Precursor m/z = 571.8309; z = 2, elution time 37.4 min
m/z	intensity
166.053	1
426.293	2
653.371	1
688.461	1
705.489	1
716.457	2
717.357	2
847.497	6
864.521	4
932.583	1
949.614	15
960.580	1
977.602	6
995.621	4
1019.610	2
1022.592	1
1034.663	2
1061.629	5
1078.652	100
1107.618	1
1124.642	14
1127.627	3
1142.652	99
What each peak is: 166.053 y1, 426.293 b3, 653.371 y6-CH4SO, 716.457 b6-NH3, 717.357 y6, 847.497 b7-NH3, 864.521 b7, 949.614 a8, 960.580 b8-NH3, 977.602 b8, 1142.652 parent
Rank 1: RLRPPIMIM[Oxidation], probability 90%
Monoisotopic mass: 1141.6464 Da; Mass error: +0.7 ppm; Share of listed intensity explained: 51%; Bond coverage: 3 of 8; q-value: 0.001; Protein match: Lanosterol 14-alpha demethylase (CYP51A1, Q16850); Position in protein: 378-386; Precursor neutral mass: 1141.647 Da; Order taken from the database: R1-R3, P4-M7

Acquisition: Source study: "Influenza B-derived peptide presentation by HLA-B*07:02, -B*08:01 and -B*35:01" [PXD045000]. The sample is from Homo sapiens. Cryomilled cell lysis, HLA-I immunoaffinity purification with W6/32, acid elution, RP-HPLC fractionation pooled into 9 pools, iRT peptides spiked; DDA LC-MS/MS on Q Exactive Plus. Recorded for this sample: strain: C1R.B*07:02; material: B-lymphoblastoid cells; genotype: transfected with HLA-B*07:02; treatment: uninfected; extract: HLA class I peptides immunopurified with W6/32 antibody; fraction: pool 7. The peptides were analyzed without enzymatic digestion.